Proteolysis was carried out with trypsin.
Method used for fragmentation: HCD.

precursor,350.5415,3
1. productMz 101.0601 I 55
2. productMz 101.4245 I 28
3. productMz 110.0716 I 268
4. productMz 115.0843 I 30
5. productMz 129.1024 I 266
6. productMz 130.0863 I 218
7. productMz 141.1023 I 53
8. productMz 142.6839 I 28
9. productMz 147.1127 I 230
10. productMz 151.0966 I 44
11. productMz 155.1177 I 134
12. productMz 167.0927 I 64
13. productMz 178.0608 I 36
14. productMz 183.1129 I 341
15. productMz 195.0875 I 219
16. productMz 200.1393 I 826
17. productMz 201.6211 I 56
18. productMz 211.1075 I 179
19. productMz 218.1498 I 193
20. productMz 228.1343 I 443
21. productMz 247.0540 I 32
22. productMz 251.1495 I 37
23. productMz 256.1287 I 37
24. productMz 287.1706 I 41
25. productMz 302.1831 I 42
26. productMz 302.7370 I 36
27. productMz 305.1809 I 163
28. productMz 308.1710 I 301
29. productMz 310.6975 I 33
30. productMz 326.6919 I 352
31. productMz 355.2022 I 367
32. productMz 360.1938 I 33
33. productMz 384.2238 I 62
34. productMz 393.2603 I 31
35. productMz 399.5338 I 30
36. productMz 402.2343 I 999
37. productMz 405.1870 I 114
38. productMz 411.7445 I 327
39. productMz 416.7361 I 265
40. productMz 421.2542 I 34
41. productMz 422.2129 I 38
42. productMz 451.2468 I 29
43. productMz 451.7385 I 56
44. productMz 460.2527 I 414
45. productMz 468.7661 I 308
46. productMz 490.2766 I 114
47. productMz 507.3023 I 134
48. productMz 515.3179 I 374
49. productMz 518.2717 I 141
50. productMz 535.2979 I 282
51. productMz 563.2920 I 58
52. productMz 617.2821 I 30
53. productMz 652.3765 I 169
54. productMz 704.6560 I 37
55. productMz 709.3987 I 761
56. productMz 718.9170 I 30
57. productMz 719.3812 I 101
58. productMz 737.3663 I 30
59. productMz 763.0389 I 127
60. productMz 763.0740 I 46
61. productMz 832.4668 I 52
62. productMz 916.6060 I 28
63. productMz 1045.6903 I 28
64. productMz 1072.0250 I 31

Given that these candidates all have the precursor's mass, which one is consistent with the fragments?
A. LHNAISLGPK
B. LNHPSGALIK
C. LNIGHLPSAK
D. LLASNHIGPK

C fits best. Per candidate, the matched b and y ions number 4 for A, 4 for B, 16 for C and 3 for D.

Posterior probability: 0.99
Annotation: 110.0716 = immonium H | 129.1024 = y1-H2O | 130.0863 = y1-NH3 | 147.1127 = y1 | 167.0927 = internal GH-CO | 195.0875 = internal GH | 200.1393 = a2 | 201.6211 = y4²⁺ | 211.1075 = b2-NH3 | 218.1498 = y2 | 228.1343 = b2 | 251.1495 = internal HL | 256.1287 = internal PSA | 287.1706 = y3-H2O | 305.1809 = y3 | 308.1710 = internal IGH | 326.6919 = y6²⁺ | 355.2022 = y7²⁺ | 384.2238 = y4-H2O | 402.2343 = y4 | 411.7445 = y8²⁺ | 416.7361 = b8²⁺ | 421.2542 = internal IGHL | 422.2129 = internal NIGH | 460.2527 = y9-NH3²⁺ | 468.7661 = y9²⁺ | 507.3023 = a5 | 515.3179 = y5 | 518.2717 = b5-NH3 | 535.2979 = b5 | 652.3765 = y6 | 709.3987 = y7 | 832.4668 = b8